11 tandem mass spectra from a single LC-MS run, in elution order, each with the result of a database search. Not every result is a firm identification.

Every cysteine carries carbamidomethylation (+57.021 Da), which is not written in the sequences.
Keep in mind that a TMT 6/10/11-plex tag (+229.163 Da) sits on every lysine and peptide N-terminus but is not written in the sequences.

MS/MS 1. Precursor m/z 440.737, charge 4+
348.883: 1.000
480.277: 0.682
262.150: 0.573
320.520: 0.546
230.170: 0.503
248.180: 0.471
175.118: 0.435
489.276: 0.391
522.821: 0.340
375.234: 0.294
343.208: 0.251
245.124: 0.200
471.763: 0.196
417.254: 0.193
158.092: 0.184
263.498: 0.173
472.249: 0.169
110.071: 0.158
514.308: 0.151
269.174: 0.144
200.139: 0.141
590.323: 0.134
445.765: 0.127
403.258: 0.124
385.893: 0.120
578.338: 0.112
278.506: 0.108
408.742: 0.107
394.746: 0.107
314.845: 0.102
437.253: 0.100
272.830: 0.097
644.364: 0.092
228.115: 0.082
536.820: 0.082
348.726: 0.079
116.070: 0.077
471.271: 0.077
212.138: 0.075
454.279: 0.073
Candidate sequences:
#1 RRPGHGS(+79.97)LTNISR (prob. 0.99)
Elemental formula: C67[13C]4H124N26[15N]O23P | Source protein: SLIT-ROBO Rho GTPase-activating protein 1 (SRGAP1, Q7Z6B7)
Annotated peaks: 110.07 -> immonium H, 158.09 -> y1-17, 175.12 -> y1, 230.17 -> intact tag, 245.12 -> y2-17, 262.15 -> y2, 278.51 -> b5^3+, 348.73 -> b4^2+, 375.23 -> y3, 408.74 -> b5-17^2+, 417.25 -> b5^2+, 437.25 -> b6-17^2+, 445.77 -> b6^2+, 471.27 -> y4-18, 472.25 -> y4-17, 480.28 -> b7-98^2+, 489.28 -> y4, 536.82 -> b8-98^2+, 590.32 -> y5, 644.36 -> b10-98^2+

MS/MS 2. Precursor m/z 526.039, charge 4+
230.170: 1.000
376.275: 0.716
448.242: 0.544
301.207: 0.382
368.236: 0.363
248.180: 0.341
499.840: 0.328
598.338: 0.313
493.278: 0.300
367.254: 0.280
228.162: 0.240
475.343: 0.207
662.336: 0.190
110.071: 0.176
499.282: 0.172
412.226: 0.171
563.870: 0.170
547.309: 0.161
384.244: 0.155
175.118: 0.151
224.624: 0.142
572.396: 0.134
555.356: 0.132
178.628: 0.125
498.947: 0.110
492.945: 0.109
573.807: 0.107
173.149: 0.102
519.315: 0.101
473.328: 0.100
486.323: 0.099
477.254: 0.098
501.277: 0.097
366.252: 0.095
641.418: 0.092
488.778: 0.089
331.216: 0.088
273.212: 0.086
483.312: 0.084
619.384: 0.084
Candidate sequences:
#1 AM(+15.99)VDSQQKS(+79.97)PVK (prob. 0.99)
Elemental formula: C79[13C]12H157N19[15N]3O29PS | Source protein: Dystonin (DST, Q03001)
Annotated peaks: 230.17 -> intact tag, 273.21 -> a1, 301.21 -> b1, 376.28 -> y1, 384.24 -> b2-64, 448.24 -> b2, 475.34 -> y2, 483.31 -> b3-64, 499.84 -> y5-98^2+, 519.32 -> a3, 547.31 -> b3, 563.87 -> y6-98^2+, 572.40 -> y3, 598.34 -> b4-64, 641.42 -> y4-98, 662.34 -> b4

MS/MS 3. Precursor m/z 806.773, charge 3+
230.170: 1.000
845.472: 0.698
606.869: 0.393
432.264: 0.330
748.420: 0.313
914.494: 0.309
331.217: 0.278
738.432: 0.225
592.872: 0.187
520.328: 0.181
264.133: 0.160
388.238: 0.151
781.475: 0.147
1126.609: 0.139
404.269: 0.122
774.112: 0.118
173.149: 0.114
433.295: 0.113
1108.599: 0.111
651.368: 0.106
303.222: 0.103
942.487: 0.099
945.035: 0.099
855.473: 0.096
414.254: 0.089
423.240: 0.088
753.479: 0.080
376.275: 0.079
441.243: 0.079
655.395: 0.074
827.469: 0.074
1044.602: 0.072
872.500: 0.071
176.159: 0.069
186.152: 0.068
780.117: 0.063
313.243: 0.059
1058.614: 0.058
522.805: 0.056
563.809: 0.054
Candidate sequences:
#1 TTPPTQKPPS(+79.97)PPMSGK (prob. 0.99)
Elemental formula: C96[13C]12H180N22[15N]3O32PS | Source protein: Abl interactor 2 (ABI2, Q9NYB9)
Annotated peaks: 230.17 -> intact tag, 303.22 -> a1, 331.22 -> b1, 376.28 -> y1, 404.27 -> a2, 414.25 -> b2-18, 423.24 -> y6^2+, 432.26 -> b2, 433.30 -> y2, 520.33 -> y3, 606.87 -> b7^2+, 651.37 -> y4, 655.40 -> b8^2+, 738.43 -> b10-98^2+, 748.42 -> y5, 774.11 -> precursor-98^3+, 781.48 -> internal PPTQK, 827.47 -> y6-18, 845.47 -> y6, 855.47 -> b6, 914.49 -> y7-98, 945.04 -> y14-98^2+, 1108.60 -> y9-98

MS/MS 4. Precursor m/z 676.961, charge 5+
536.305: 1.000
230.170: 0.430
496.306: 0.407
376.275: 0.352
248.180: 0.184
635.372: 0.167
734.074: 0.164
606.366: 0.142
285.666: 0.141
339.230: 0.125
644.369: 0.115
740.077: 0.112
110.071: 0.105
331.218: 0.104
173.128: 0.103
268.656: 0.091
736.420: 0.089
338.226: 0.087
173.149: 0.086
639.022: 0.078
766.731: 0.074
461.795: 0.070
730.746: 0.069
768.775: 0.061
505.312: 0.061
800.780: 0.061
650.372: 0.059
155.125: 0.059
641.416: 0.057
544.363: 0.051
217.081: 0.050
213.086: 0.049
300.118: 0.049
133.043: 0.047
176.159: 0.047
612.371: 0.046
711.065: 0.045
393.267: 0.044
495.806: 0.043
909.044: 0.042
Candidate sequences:
#1 TPKHS(+79.97)PIKEEPCGSLSETVCK (prob. 0.98)
Elemental formula: C132[13C]16H247N32[15N]4O46PS2 | Source protein: Male-specific lethal 1 homolog (MSL1, Q68DK7)
Annotated peaks: 110.07 -> immonium H, 133.04 -> immonium C(cam), 217.08 -> internal SE, 230.17 -> intact tag, 268.66 -> y2^2+, 331.22 -> b1, 376.28 -> y1, 393.27 -> b3^2+, 461.80 -> b4^2+, 496.31 -> b5-98^2+, 536.31 -> y2, 635.37 -> y3, 639.02 -> b10^3+, 736.42 -> y4, 909.04 -> b10-98^2+

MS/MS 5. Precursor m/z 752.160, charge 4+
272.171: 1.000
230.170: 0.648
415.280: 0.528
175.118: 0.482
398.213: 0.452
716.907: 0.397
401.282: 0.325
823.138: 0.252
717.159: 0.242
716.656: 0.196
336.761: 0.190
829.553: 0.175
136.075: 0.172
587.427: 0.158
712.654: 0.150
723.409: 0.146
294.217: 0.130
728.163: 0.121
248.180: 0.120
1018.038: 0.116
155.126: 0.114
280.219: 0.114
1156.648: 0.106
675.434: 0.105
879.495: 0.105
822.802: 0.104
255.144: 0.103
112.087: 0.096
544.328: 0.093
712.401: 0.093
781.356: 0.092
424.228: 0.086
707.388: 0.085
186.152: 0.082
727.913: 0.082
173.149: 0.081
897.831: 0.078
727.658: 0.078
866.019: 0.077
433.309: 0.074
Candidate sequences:
#1 KLEPGGFGEKPVRPGGGDTS(+79.97)PR (prob. 0.85)
#2 KLEPGGFGEKPVRPGGGDT(+79.97)SPR (prob. 0.05)
Elemental formula: C121[13C]12H217N33[15N]3O40P | Source protein: Protein PRRC2B (PRRC2B, Q5JSZ5)
Annotated peaks for the first candidate: 112.09 -> immonium R-17, 175.12 -> y1, 230.17 -> intact tag, 255.14 -> y2-17, 272.17 -> y2, 294.22 -> b1^2+, 415.28 -> b3^2+, 544.33 -> internal GEK, 587.43 -> b1, 727.66 -> precursor-98^4+, 727.91 -> precursor-98^4+ iso1, 728.16 -> precursor-98^4+ iso2, 822.80 -> b18^3+, 823.14 -> b18^3+ iso1, 829.55 -> b3, 866.02 -> b10^2+

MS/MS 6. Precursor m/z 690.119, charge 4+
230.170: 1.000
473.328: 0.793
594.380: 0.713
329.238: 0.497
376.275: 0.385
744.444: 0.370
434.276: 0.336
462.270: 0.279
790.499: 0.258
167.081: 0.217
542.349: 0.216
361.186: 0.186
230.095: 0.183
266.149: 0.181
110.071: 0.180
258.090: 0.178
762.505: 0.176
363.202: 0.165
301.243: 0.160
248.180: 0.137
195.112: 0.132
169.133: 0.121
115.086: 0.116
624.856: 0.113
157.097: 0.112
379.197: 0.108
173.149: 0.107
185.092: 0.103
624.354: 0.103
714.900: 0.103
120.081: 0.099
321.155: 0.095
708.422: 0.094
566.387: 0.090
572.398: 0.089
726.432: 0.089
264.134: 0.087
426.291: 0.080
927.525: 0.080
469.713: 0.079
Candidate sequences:
#1 VPPAPVPCPPPS(+79.97)PGPSAVPSSPK (prob. 0.65)
#2 VPPAPVPCPPPSPGPS(+79.97)AVPSSPK (prob. 0.20)
Source protein: BAG family molecular chaperone regulator 3 (BAG3, O95817)
Annotated peaks for the first candidate: 157.10 -> internal PS-28, 167.08 -> internal PS-18, 185.09 -> internal PS, 195.11 -> internal PP, 230.10 -> internal PC-28, 230.17 -> intact tag, 258.09 -> internal PC, 266.15 -> internal PPA, 301.24 -> a1, 329.24 -> b1, 363.20 -> internal PPAP, 376.28 -> y1, 426.29 -> b2, 462.27 -> internal PPAPV, 473.33 -> y2, 542.35 -> y3-18, 566.39 -> a4, 594.38 -> b4, 726.43 -> y5-18, 744.44 -> y5, 762.51 -> a6, 790.50 -> b6

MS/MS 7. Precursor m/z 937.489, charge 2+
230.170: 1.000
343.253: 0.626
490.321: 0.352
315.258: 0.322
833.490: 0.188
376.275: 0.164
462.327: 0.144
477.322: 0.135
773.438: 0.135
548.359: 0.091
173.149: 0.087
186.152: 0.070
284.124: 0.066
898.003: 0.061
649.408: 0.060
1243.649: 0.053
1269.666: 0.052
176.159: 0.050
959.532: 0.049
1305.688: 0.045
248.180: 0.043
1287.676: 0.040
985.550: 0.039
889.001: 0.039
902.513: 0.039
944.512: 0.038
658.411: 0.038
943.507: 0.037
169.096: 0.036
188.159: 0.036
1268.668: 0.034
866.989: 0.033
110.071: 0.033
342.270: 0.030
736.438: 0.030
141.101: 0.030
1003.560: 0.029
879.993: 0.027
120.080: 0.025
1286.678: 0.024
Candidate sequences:
#1 LFPADTS(+79.97)PSTATK (prob. 0.85)
#2 LFPADT(+79.97)SPSTATK (prob. 0.10)
Elemental formula: C75[13C]8H135N16[15N]2O28P | Source protein: Zinc finger CCHC domain-containing protein 8 (ZCCHC8, Q6NZY4)
Annotated peaks for the first candidate: 120.08 -> immonium F, 141.10 -> internal PA-28, 169.10 -> internal PA, 230.17 -> intact tag, 284.12 -> internal PAD, 315.26 -> a1, 343.25 -> b1, 376.28 -> y1, 462.33 -> a2, 477.32 -> y2, 490.32 -> b2, 548.36 -> y3, 649.41 -> y4, 658.41 -> b4, 736.44 -> y5, 773.44 -> b5, 833.49 -> y6, 902.51 -> y7-98, 943.51 -> b7-98, 944.51 -> b7-98 iso1, 1003.56 -> y8-98, 1286.68 -> y11-98

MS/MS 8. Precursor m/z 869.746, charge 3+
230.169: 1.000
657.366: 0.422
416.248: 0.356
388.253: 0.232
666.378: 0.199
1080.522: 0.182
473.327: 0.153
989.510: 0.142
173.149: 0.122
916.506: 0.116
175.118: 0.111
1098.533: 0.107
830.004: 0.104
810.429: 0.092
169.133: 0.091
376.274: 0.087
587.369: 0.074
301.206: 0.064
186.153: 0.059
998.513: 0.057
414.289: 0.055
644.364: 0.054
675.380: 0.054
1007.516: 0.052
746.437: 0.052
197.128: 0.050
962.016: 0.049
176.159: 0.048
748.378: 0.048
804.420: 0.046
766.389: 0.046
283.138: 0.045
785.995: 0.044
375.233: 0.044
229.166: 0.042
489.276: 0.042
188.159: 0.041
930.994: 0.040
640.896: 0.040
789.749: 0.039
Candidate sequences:
#1 WPFSGKTS(+79.97)PPCS(+79.97)PANLSR (prob. 0.75)
#2 WPFSGKT(+79.97)SPPCS(+79.97)PANLSR (prob. 0.10)
Source protein: Choline-phosphate cytidylyltransferase A (PCYT1A, P49585)
Annotated peaks for the first candidate: 175.12 -> y1, 230.17 -> intact tag, 283.14 -> internal PAN, 375.23 -> y3, 388.25 -> a1, 416.25 -> b1, 489.28 -> y4, 657.37 -> y6, 666.38 -> b8-98^2+, 746.44 -> internal PFSGK, 804.42 -> b5, 1080.52 -> y10-98

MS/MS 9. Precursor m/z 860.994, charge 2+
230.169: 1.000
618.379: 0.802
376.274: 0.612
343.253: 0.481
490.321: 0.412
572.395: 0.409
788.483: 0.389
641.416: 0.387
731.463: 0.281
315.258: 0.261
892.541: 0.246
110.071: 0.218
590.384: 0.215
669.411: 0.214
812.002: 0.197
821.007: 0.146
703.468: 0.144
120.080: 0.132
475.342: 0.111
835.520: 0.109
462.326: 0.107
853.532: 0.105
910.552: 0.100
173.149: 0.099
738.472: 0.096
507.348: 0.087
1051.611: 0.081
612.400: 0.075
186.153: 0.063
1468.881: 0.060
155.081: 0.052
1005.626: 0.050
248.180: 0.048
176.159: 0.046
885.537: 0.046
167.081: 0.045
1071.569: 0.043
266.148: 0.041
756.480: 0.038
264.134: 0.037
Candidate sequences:
#1 LFQLGPPS(+79.97)PVK (prob. 0.99)
Elemental formula: C73[13C]8H132N15[15N]2O21P
Annotated peaks: 120.08 -> immonium F, 155.08 -> internal GP, 230.17 -> intact tag, 315.26 -> a1, 343.25 -> b1, 376.27 -> y1, 462.33 -> a2, 475.34 -> y2, 490.32 -> b2, 572.40 -> y3, 590.38 -> a3, 618.38 -> b3, 641.42 -> y4-98, 703.47 -> a4, 731.46 -> b4, 738.47 -> y5-98, 788.48 -> b5, 812.00 -> precursor-98^2+, 835.52 -> y6-98, 885.54 -> b6, 892.54 -> y7-98, 1005.63 -> y8-98, 1051.61 -> b8-98

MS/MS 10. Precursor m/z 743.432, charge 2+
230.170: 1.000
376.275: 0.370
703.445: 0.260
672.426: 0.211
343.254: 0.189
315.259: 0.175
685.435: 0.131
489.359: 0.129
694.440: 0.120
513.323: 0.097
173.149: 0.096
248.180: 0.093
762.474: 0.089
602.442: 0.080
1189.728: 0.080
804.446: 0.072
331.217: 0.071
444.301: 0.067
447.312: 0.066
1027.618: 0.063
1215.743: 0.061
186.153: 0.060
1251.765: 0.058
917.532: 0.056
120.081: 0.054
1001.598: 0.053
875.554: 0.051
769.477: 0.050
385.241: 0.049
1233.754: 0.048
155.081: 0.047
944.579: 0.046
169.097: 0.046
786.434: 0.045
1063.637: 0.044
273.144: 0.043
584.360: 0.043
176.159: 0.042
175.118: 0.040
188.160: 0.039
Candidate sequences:
#1 ITS(+79.97)LCLLK (prob. 0.99)
Elemental formula: C58[13C]8H119N12[15N]2O19PS | Source protein: Centrosomal protein of 192 kDa (CEP192, Q8TEP8)
Annotated peaks: 230.17 -> intact tag, 315.26 -> a1, 343.25 -> b1, 376.28 -> y1, 444.30 -> b2, 489.36 -> y2, 513.32 -> b3-98, 602.44 -> y3, 694.44 -> precursor-98^2+, 762.47 -> y4, 786.43 -> b5-98, 875.55 -> y5, 944.58 -> y6-98

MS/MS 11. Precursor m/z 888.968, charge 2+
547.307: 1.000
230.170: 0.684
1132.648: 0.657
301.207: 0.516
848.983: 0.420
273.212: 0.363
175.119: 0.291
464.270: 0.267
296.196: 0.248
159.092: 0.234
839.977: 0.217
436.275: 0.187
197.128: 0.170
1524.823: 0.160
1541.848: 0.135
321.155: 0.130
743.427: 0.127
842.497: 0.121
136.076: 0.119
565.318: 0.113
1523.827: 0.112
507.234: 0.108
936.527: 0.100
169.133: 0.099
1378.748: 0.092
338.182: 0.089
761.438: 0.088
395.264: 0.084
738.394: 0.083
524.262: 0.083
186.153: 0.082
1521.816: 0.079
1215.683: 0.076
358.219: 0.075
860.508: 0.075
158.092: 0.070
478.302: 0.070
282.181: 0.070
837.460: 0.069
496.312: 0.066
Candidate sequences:
#1 AYT(+79.97)PVVVTLWYR (prob. 0.99)
Elemental formula: C80[13C]4H127N17[15N]O22P | Source protein: Cyclin-dependent kinase 11B (CDK11B, P21127)
Annotated peaks: 136.08 -> immonium Y, 158.09 -> y1-17, 159.09 -> immonium W, 169.13 -> internal PV-28, 175.12 -> y1, 197.13 -> internal PV, 230.17 -> intact tag, 273.21 -> a1, 296.20 -> internal PVV, 301.21 -> b1, 321.16 -> y2-17, 338.18 -> y2, 395.26 -> internal PVVV, 436.28 -> a2, 464.27 -> b2, 496.31 -> internal PVVVT, 507.23 -> y3-17, 524.26 -> y3, 547.31 -> b3-98, 738.39 -> y5, 743.43 -> b5-98, 837.46 -> y6, 839.98 -> precursor-98^2+, 842.50 -> b6-98, 936.53 -> y7, 1132.65 -> y9, 1215.68 -> y10-98, 1378.75 -> y11-98

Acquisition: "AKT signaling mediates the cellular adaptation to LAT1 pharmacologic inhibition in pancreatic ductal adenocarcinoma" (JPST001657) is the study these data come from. organism=Homo sapiens. Peptides were produced with trypsin as the protease. Spectra were acquired on Q Exactive.